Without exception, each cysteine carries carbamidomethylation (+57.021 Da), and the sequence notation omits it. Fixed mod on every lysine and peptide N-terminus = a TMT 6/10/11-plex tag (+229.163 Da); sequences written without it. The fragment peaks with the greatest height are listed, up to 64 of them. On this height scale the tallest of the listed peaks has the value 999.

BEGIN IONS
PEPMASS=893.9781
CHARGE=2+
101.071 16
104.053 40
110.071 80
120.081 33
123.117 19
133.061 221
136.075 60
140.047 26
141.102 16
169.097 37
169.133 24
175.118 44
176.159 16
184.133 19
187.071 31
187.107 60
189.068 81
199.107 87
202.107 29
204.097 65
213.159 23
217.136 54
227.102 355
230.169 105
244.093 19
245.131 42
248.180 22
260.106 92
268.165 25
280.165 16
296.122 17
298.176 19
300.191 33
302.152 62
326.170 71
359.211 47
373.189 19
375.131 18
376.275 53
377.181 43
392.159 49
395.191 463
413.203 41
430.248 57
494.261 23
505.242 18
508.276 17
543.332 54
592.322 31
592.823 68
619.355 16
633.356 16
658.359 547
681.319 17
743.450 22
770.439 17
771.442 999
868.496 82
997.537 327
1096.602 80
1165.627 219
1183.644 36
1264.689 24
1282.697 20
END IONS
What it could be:
* EALDLPEVSVLMGAN (prob. 0.99)
Calculated monoisotopic mass: 1785.9385 Da | Matched intensity: 77% | Bonds covered: 13 of 14 | Protein match: Glycerol-3-phosphate dehydrogenase [NAD(+)] (NEMVEDRAFT_v1g211642, A7SFV6) | Residues: 142-156 | Taxon: Nematostella vectensis | Precursor neutral mass: 1785.942 Da | Cleavage: one end was not made by the enzyme | Stretches of unproven order: M12-G13
Fragment annotation: imm M at 104.053 | y_1 at 133.061 | VS-18 internal at 169.097 | y_2-17 at 187.071 | VS internal at 187.107 | MG internal at 189.068 | PE-28 internal at 199.107 | y_2 at 204.097 | VL internal at 213.159 | LM-28 internal at 217.136 | PE internal at 227.102 | cleaved tag at 230.169 | y_3-17 at 244.093 | LM internal at 245.131 | MGA internal at 260.106 | SVL internal at 300.191 | LMG internal at 302.152 | DLP internal at 326.170 | b_1 at 359.211 | LMGA internal at 373.189 | y_4-17 at 375.131 | y_4 at 392.159 | PEVS internal at 413.203 | b_2 at 430.248 | y_5 at 505.242 | b_3 at 543.332 | b_4 at 658.359 | a_5 at 743.450 | b_5 at 771.442 | b_6 at 868.496 | b_7 at 997.537 | b_8 at 1096.602 | b_9-18 at 1165.627 | b_9 at 1183.644 | b_10-18 at 1264.689 | b_10 at 1282.697

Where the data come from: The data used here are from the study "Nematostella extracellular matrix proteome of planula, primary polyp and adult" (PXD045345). Source species: Nematostella vectensis. The proteins were cleaved with trypsin. For these measurements the instrument was Q Exactive.